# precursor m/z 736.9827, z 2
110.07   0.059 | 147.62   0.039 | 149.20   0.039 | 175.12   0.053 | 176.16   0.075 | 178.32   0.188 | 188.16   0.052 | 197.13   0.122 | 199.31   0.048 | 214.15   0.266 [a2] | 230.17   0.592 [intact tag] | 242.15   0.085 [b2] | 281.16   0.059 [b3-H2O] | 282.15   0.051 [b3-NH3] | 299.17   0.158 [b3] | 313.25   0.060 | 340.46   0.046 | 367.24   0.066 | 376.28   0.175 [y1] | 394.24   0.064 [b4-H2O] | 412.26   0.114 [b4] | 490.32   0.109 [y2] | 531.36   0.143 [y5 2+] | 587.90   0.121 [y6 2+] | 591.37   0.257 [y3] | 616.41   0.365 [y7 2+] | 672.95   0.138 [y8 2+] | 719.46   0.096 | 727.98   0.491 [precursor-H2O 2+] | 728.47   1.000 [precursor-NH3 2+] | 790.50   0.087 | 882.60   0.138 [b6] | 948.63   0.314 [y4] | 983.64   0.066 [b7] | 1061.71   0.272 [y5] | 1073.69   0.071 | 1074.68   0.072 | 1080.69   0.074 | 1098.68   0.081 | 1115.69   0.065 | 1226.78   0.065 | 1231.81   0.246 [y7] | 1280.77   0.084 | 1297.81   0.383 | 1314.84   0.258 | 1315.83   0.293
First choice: QIGIIK(tmt)TNK(tmt), very high
Modified residues: a TMT 6/10/11-plex tag on K6 and a TMT 6/10/11-plex tag on K9
Error: +1.1 ppm
Matched intensity: 68%
Bonds covered: 8 of 8
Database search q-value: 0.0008
Order not fixed by the main ion series: none

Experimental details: The material is from Homo sapiens. Sample details: material: cultured cells. Proteolytic enzyme: trypsin. Fragment spectra were generated by HCD and measured on Orbitrap Fusion Lumos.